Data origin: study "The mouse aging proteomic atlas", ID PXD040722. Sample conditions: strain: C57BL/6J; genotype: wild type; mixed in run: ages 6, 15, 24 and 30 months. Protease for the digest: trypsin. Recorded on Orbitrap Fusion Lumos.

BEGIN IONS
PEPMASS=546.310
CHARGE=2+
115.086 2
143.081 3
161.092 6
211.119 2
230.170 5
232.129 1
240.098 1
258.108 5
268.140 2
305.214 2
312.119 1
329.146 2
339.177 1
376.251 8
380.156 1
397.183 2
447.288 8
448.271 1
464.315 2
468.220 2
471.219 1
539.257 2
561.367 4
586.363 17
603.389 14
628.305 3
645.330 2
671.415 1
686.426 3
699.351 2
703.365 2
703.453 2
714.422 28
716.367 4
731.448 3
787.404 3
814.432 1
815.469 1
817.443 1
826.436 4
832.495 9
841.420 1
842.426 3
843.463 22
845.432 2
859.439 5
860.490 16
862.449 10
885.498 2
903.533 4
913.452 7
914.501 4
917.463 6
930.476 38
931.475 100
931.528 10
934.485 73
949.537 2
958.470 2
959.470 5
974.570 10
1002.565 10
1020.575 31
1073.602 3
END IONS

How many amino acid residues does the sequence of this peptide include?
It contains 8 residues.

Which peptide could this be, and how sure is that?
(tmtpro)-AARQEAAA
ID confidence: firm, 99%

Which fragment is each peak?
714.422 [b4-17] | 843.463 [b5-17] | 586.363 [b3-17] | 860.490 [b5] | 603.389 [b3] | 1002.565 [b7] | 974.570 [a7] | 931.528 [b6] | 832.495 [a5] | 447.288 [b2] | 376.251 [b1] | 161.092 [y2] | 716.367 [y7] | 903.533 [a6] | 914.501 [b6-17] | 143.081 [y2-18] | 731.448 [b4] | 628.305 [y6-17] | 645.330 [y6] | 329.146 [QEA internal] | 703.453 [a4] | 305.214 [intact tag] | 471.219 [y5-18] | 232.129 [y3]

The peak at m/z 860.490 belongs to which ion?
The ion observed at m/z 860.490 is b5. It represents the first 5 residues (AARQE), charge 1+.

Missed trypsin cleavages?
Cleavage was missed after R3, for a total of 1.

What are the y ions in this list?
y2, y3, y6 and y7.